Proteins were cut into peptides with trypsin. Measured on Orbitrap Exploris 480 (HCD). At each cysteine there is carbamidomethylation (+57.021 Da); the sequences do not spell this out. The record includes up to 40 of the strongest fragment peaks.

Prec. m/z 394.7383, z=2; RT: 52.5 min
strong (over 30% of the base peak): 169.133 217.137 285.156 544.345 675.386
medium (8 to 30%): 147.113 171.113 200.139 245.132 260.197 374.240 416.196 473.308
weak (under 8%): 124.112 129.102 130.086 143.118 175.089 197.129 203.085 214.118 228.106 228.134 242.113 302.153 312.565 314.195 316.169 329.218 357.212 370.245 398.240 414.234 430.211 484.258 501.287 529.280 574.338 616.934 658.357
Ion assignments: 147.113 -> y1 | 260.197 -> y2 | 374.240 -> y3 | 473.308 -> y4 | 544.345 -> y5 | 675.386 -> y6 | 245.132 -> b2 | 316.169 -> b3 | 529.280 -> b5 | 129.102 -> y1-H2O | 130.086 -> y1-NH3 | 357.212 -> y3-NH3 | 658.357 -> y6-NH3 | 217.137 -> a2 | 501.287 -> a5 | 143.118 -> int AV-CO | 171.113 -> int AV | 175.089 -> int MA-CO | 200.139 -> int NI-CO | 203.085 -> int MA | 214.118 -> int VN | 228.134 -> int NI | 285.156 -> int AVN | 302.153 -> int MAV | 398.240 -> int AVNI | 416.196 -> int MAVN
Proposed peptides:
1) LMAVNIK | 99%
Modified residues: none | Theoretical neutral mass: 787.4626 Da | Share of listed intensity explained: 72% | Bond coverage: 6 of 6 | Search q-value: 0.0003 | Stretches of unproven order: none